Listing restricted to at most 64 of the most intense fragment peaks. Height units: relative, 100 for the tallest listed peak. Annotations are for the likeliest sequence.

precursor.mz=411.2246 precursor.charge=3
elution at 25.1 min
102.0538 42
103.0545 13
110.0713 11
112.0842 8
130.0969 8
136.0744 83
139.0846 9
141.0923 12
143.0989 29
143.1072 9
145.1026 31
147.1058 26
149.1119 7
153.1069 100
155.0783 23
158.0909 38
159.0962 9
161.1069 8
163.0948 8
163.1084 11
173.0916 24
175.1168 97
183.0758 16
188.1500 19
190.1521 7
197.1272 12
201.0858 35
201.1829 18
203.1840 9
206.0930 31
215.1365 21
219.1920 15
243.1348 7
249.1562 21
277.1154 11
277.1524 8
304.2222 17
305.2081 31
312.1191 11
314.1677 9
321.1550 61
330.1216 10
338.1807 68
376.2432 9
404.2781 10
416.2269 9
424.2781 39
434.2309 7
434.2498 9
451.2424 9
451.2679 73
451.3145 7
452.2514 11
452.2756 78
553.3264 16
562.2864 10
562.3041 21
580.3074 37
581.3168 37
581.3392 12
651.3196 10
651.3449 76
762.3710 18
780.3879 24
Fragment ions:
  175.1168 y1 +R
  338.1807 y2 +Y
  451.2679 y3 +L
  580.3074 y4 +E
  651.3449 y5 +A
  780.3879 y6 +E
  452.2756 b1 +[iTRAQ8plex]-F
  581.3168 b2 +E
  158.0909 y1-NH3
  321.1550 y2-NH3
  562.3041 y4-H2O
  762.3710 y6-H2O
  424.2781 a1
  553.3264 a2
  173.0916 int EA-CO
  183.0758 int EA-H2O
  201.0858 int EA
  215.1365 int EL-CO
  243.1348 int EL
  277.1524 int LY
  314.1677 int AEL
  102.0538 imm(E)
  136.0744 imm(Y)
  159.0962 y1-NH3 13C
Top candidate: [iTRAQ8plex]-FEAELYR 99%
Precursor mass error: -2.6 ppm
Explained intensity: 60%
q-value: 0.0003
From protein: A-type ATP synthase subunit C (atpC, A0A097QSH2)
Protein's organism: Thermococcus eurythermalis

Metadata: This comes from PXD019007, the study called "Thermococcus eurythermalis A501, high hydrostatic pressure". Taxonomy: Thermococcus eurythermalis. The digesting enzyme was trypsin. The data come from TripleTOF 5600.